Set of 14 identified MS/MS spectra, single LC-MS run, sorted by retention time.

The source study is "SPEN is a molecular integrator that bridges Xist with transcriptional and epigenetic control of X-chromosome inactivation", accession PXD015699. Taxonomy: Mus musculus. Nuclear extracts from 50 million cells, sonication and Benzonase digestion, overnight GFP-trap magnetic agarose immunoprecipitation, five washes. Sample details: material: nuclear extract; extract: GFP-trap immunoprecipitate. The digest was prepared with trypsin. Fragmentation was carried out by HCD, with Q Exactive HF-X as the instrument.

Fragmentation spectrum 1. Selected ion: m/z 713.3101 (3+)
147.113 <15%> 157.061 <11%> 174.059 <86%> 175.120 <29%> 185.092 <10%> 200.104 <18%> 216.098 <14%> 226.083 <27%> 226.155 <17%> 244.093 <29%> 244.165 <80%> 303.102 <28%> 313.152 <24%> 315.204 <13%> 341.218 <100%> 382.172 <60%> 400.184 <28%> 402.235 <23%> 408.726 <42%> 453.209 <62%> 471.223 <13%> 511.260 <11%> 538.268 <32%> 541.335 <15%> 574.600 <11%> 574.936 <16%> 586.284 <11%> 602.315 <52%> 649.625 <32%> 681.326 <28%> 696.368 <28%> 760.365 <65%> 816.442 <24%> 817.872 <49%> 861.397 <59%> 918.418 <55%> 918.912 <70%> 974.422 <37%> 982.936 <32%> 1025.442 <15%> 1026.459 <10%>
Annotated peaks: y1 at 175.120; y7 at 816.442; y7^2+ at 408.726; y10^2+ at 538.268; y11^2+ at 602.315; y14^2+ at 760.365; y15^2+ at 817.872; y16^2+ at 861.397; y16^3+ at 574.600; y17^2+ at 918.418; y18^2+ at 982.936; b1 at 174.059; b2 at 303.102; y18-NH3^2+ at 974.422; int(AQ) at 200.104; int(QS) at 216.098; int(EN-H2O) at 226.083; int(EN) at 244.093; y16^3+ iso1 at 574.936; y17^2+ iso1 at 918.912
Rank 1: [Acetyl]-MENSDSNDKGSDQSAAQRR
Reliability: 0.99

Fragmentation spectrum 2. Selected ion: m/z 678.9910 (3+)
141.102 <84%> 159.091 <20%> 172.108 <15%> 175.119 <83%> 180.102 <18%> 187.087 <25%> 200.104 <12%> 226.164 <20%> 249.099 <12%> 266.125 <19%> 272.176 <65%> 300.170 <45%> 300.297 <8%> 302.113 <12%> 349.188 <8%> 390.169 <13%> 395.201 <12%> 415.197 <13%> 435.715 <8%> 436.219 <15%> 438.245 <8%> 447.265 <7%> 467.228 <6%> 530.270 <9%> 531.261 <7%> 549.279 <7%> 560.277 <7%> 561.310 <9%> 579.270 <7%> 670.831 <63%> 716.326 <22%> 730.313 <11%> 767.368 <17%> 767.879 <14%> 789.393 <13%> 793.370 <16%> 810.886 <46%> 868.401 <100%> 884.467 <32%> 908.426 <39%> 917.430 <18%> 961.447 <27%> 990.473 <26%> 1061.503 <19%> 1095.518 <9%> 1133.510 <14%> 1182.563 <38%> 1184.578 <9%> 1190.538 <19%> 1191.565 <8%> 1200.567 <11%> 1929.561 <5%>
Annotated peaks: y4 at 447.265; y5 at 561.310; y8 at 789.393; y8^2+ at 395.201; y10^2+ at 467.228; y11 at 990.473; y12 at 1061.503; y12^2+ at 531.261; y13 at 1190.538; y16^2+ at 767.368; y17^2+ at 810.886; y18^2+ at 868.401; y18^3+ at 579.270; y19^2+ at 961.447; b2 at 300.170; b3 at 415.197; a2 at 272.176; imm(W) at 159.091
Rank 1: LWDSSQKEAGGSGGNNGSRK
Reliability: 0.99

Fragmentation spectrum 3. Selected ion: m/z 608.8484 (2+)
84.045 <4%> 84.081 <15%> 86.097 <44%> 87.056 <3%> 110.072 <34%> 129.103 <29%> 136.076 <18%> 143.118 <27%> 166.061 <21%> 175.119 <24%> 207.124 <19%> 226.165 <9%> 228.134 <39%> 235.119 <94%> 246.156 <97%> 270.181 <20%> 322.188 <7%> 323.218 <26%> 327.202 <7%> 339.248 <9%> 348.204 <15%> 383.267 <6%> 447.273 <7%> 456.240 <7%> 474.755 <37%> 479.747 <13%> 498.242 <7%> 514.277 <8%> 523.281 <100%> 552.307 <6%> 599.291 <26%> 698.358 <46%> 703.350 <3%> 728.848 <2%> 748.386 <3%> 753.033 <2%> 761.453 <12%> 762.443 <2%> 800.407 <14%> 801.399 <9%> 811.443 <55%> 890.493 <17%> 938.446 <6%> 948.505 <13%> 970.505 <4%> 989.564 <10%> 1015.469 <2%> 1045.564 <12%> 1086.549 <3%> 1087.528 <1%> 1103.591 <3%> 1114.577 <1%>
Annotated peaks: y7 at 761.453; y8 at 890.493; y9 at 989.564; y10^2+ at 552.307; b2 at 228.134; b3 at 327.202; b4 at 456.240; y1-H2O at 129.103; imm(E-H2O) at 84.045; imm(K-NH3) at 84.081; imm(L/I) at 86.097; imm(N) at 87.056
Rank 1: INVELSTKGQK
Reliability: 0.90

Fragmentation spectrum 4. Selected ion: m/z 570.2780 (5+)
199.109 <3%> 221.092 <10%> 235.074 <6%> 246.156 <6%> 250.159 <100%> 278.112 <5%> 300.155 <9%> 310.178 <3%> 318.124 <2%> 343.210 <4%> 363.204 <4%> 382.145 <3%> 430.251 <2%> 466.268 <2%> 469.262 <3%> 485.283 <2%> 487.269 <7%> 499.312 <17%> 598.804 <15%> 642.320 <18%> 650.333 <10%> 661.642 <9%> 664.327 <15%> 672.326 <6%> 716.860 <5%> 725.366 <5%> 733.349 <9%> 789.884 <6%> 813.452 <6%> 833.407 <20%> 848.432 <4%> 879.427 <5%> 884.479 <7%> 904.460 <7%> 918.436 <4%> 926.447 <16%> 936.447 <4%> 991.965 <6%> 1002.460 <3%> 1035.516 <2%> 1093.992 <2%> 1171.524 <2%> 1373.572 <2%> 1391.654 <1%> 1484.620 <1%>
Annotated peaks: y2 at 246.156; y4 at 499.312; y4^2+ at 250.159; y11^2+ at 598.804; y12^2+ at 642.320; y17^2+ at 936.447; y20^3+ at 733.349; b2 at 221.092; b3 at 278.112; b6 at 650.333; b8 at 848.432; b17^2+ at 918.436; y6-H2O at 725.366; y18-NH3^2+ at 991.965; int(PT) at 199.109; int(GLKM) at 430.251
Rank 1: YGGLKMPTQSDEEKSPSPTAEDPRAR
Reliability: 0.90

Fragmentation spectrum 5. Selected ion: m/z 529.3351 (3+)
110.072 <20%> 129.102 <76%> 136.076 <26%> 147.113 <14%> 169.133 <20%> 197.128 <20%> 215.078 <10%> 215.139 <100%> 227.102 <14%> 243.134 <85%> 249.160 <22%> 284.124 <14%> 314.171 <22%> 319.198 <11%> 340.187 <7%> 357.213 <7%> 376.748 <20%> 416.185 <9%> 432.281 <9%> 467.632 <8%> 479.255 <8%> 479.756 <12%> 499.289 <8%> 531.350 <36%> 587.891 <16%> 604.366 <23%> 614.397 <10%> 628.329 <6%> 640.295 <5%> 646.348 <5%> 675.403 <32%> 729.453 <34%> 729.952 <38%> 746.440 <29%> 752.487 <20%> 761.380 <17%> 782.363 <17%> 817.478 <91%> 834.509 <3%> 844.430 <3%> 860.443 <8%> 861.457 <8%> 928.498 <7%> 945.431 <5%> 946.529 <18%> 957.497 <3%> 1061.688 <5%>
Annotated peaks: y6 at 752.487; y6^2+ at 376.748; y9 at 1061.688; y9^2+ at 531.350; y10^2+ at 587.891; y12^3+ at 467.632; y13^2+ at 729.453; b8 at 834.509; b8-NH3 at 817.478; int(GPE) at 284.124; int(PEL) at 340.187; y13^2+ iso1 at 729.952
Rank 1: KGPELPLVPVKRPR
Reliability: 0.90
Probably mixed in: LEAAATALATK/2 at m/z 530.31, with y1 at 147.113; b2 at 243.134; b3 at 314.171; y3 at 319.198; y4 at 432.281; y6 at 604.366; b7 at 628.329; y7 at 675.403; y8 at 746.440

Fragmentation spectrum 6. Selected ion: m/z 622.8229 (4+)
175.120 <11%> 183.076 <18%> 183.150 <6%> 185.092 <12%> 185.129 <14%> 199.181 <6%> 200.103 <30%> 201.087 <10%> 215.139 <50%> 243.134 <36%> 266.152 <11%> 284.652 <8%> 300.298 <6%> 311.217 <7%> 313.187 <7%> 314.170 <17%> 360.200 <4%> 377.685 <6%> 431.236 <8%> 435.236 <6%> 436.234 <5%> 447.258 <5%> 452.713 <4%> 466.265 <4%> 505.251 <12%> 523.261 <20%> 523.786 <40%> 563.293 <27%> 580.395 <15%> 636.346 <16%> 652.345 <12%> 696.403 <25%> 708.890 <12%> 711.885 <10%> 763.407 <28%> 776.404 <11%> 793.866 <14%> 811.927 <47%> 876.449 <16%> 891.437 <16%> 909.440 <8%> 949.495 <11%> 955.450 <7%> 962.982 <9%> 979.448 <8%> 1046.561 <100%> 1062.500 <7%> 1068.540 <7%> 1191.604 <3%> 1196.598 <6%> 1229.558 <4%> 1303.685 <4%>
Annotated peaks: y4 at 447.258; y9 at 1062.500; y11 at 1303.685; y11^2+ at 652.345; y11^3+ at 435.236; y12^2+ at 708.890; y15^2+ at 891.437; b4 at 436.234; b5 at 523.261; b6 at 636.346; b9 at 909.440; b5-H2O at 505.251
Rank 1: HQLGSLADSYILKQETQEGKDK
Reliability: 0.90

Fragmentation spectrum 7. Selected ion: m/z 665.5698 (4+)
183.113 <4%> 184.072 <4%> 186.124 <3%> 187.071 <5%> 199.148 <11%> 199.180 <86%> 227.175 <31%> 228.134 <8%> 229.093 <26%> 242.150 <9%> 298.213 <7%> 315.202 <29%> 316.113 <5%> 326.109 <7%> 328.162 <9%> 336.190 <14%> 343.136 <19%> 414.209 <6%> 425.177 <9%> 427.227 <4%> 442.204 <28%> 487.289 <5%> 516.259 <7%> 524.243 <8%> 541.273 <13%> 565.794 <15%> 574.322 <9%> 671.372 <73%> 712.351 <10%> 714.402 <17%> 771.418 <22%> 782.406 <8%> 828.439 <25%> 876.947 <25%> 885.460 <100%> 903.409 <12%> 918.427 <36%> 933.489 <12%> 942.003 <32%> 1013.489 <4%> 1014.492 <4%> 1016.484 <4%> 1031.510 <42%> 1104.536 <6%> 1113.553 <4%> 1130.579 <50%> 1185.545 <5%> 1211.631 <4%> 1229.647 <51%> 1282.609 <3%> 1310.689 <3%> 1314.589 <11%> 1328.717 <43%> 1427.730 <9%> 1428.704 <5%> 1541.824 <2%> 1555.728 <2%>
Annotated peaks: y3 at 315.202; y5 at 487.289; y6 at 574.322; y7 at 671.372; y7^2+ at 336.190; y11 at 1104.536; b10 at 1185.545; b11 at 1314.589; b13 at 1555.728; y8-NH3 at 782.406
Rank 1: WSAEEPKEEVELQMSSQPSTAPAK
Reliability: 0.90

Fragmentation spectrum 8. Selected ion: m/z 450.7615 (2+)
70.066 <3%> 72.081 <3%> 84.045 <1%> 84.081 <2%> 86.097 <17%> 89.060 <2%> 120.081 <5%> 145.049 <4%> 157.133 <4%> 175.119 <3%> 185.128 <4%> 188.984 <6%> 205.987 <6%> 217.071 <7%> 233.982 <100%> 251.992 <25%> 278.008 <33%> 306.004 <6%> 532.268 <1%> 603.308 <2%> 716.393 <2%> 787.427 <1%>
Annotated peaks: y1 at 175.119; y4 at 532.268; y5 at 603.308; y6 at 716.393; y7 at 787.427; b2 at 185.128; a2 at 157.133; imm(E-H2O) at 84.045; imm(L/I) at 86.097
Rank 1: LALADLER
Reliability: 0.90

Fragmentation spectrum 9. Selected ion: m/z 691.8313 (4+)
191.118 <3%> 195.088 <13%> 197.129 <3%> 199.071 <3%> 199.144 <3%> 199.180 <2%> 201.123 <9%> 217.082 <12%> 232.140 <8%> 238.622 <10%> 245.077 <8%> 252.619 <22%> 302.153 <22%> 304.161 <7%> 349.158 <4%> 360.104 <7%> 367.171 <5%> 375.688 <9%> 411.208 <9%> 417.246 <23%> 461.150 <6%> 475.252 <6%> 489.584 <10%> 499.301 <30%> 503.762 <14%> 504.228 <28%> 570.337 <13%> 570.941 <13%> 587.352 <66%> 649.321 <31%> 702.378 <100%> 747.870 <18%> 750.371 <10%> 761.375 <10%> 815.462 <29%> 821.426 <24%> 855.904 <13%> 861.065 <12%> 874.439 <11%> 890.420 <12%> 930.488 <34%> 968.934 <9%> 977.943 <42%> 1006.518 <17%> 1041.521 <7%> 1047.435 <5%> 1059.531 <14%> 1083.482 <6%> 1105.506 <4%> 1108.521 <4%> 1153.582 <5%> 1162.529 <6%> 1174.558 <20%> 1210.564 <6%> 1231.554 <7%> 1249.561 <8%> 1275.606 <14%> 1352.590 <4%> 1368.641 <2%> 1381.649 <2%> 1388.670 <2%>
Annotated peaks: y5 at 499.301; y6 at 570.337; y9 at 821.426; y11^2+ at 475.252; y12 at 1006.518; y12^2+ at 503.762; y13 at 1153.582; y15^2+ at 649.321; b10 at 1105.506; b11 at 1162.529; b12 at 1249.561; b26^2+ at 1210.564; b12-H2O at 1231.554
Rank 1: AIEMERGNFGGSFAGSFGGAGGHAPGVAR
Reliability: 0.90

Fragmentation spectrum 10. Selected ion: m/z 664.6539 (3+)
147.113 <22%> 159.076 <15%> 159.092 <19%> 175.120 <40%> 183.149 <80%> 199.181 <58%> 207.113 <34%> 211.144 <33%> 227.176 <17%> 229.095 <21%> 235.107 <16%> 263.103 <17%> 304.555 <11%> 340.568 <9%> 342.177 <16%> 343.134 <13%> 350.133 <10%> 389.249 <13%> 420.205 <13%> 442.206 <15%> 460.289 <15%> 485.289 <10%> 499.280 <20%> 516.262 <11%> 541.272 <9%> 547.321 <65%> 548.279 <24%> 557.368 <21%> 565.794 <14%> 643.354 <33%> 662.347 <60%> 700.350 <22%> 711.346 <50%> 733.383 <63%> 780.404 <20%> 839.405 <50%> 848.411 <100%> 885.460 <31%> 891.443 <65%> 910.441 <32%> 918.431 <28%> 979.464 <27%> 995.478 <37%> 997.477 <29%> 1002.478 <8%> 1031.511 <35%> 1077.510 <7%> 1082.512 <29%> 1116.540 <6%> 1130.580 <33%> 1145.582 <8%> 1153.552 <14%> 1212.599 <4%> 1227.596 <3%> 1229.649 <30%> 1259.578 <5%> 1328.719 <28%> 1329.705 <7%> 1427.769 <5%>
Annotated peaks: y1 at 175.120; y3 at 389.249; y4 at 460.289; y5 at 547.321; y6 at 662.347; y7 at 733.383; y8 at 848.411; y9 at 995.478; y10 at 1082.512; y11 at 1153.552; b4 at 548.279; b5 at 711.346; b6 at 839.405; b6^2+ at 420.205; b7 at 910.441; b8 at 997.477; b10 at 1259.578; b8-H2O at 979.464; int(AS) at 159.076; int(SF-CO) at 207.113; int(SF) at 235.107; int(FD) at 263.103; int(SFD) at 350.133
Rank 1: YRDLYQASFDADSATLR
Reliability: 0.99

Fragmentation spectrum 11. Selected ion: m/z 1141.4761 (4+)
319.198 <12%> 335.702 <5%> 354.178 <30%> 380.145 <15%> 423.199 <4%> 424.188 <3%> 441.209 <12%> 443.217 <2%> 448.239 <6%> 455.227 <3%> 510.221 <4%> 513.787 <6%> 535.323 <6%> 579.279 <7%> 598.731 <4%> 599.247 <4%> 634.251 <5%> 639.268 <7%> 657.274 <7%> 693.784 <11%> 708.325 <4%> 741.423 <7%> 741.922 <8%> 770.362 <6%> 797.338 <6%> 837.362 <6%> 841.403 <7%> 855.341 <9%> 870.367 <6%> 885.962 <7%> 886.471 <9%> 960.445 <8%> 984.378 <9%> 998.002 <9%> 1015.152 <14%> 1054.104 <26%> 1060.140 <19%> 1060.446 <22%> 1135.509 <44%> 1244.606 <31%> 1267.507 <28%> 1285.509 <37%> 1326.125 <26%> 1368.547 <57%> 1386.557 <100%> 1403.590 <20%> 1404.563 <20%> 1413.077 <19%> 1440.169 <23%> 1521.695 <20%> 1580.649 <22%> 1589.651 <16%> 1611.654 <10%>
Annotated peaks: y3 at 319.198; y4 at 448.239; y5 at 579.279; y6 at 708.325; y7 at 837.362; b8 at 855.341; b9 at 984.378; b12 at 1285.509; b13 at 1386.557; b13^2+ at 693.784; b15 at 1611.654; b16^2+ at 870.367; y24-H2O^2+ at 1403.590; y27-NH3^2+ at 1580.649; b11-H2O^2+ at 598.731; b12-H2O at 1267.507; b12-H2O^2+ at 634.251; b13-H2O at 1368.547; b15-H2O^2+ at 797.338; int(PQQ) at 354.178; int(PQQS) at 441.209; int(TPQQ) at 455.227
Rank 1: SMANEANHEETATPQQSSELASM[Oxidation]EM[Oxidation]NESSRWTEEEMETAK
Reliability: 0.90

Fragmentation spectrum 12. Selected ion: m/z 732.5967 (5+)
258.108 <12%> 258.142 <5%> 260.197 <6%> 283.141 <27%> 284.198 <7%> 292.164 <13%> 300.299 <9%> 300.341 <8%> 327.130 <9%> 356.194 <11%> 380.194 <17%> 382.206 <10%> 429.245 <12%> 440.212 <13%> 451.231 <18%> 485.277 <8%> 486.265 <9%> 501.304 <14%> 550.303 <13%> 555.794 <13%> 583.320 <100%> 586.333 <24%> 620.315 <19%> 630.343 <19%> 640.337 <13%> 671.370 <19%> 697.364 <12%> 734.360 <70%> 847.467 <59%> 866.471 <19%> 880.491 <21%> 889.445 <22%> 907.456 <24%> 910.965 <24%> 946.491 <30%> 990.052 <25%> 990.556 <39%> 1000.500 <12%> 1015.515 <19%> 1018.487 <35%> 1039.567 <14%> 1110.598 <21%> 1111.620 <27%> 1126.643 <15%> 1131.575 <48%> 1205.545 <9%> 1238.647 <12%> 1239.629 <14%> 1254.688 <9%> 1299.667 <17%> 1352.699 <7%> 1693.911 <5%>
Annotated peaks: y4 at 429.245; y5 at 486.265; y6 at 583.320; y6^2+ at 292.164; y9 at 880.491; y11 at 1126.643; y16 at 1693.911; y16^2+ at 847.467; y19^2+ at 990.052; b10 at 1018.487; b11 at 1131.575; b13 at 1299.667; int(APN) at 283.141; int(PDN) at 327.130; int(NAVA) at 356.194; int(PAPN) at 380.194; int(PNAV) at 382.206; int(LPDN) at 440.212; int(PAPNA) at 451.231; int(PAPNAV) at 550.303; y19^2+ iso1 at 990.556
Rank 1: LEMSGSKEVGIPAPNAVATLPDNIKFVTPVPGPQGK
Reliability: 0.90

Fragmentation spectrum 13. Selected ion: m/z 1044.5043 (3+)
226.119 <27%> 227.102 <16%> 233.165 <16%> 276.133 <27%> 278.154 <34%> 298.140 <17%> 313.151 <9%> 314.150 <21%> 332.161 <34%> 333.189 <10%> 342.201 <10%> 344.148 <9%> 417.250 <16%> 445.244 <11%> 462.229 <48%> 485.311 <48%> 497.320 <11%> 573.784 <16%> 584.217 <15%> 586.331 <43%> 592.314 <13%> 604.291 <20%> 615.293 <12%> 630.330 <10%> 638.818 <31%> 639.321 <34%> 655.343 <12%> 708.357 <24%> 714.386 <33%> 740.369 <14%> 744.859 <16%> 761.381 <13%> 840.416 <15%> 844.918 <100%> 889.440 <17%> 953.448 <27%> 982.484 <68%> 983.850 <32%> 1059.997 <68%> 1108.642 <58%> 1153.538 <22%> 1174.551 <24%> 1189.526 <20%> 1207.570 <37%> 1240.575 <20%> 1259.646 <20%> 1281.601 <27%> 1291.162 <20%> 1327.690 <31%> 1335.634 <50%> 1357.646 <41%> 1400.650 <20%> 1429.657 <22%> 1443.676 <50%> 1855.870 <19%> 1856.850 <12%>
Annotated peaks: y3 at 333.189; y4 at 462.229; y7 at 761.381; y11^2+ at 638.818; y13^2+ at 744.859; y15^2+ at 844.918; y18^2+ at 1059.997; y25^3+ at 982.484; b12 at 1443.676; b16 at 1855.870; b23^2+ at 1335.634; int(ILD) at 342.201; y11^2+ iso1 at 639.321
Rank 1: GELRDTILDWEDSLPDRDLMLADEASR
Reliability: 0.90

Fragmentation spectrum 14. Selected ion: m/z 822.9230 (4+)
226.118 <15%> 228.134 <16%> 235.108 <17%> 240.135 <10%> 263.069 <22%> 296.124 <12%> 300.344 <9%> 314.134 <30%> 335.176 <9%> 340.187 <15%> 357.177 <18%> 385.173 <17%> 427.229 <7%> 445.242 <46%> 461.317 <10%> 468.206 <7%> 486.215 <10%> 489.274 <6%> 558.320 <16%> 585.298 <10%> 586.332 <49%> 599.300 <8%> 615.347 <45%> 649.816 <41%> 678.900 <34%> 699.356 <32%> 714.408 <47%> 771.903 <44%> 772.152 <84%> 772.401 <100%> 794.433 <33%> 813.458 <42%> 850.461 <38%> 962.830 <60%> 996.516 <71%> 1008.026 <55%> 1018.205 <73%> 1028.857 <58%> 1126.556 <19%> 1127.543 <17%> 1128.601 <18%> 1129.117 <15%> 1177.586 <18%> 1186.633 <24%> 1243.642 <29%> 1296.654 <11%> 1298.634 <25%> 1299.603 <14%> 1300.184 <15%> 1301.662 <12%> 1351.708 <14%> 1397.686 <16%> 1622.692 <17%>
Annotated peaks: y9^2+ at 586.332; y11^2+ at 678.900; y14^2+ at 850.461; y16^2+ at 1008.026; y18^2+ at 1128.601; y20^2+ at 1243.642; y21^2+ at 1300.184; y24^3+ at 962.830; y25^3+ at 996.516; y26^3+ at 1028.857; y26^4+ at 771.903; y3-NH3 at 445.242; int(PTD-H2O) at 296.124; int(PTD) at 314.134; int(PTDA) at 385.173; int(PTDAT) at 486.215; int(PTDATL) at 599.300; y26^4+ iso1 at 772.152; y26^4+ iso2 at 772.401
Rank 1: GFPTDATLDDIKEWLDDKGQILNIQMRR
Reliability: 0.90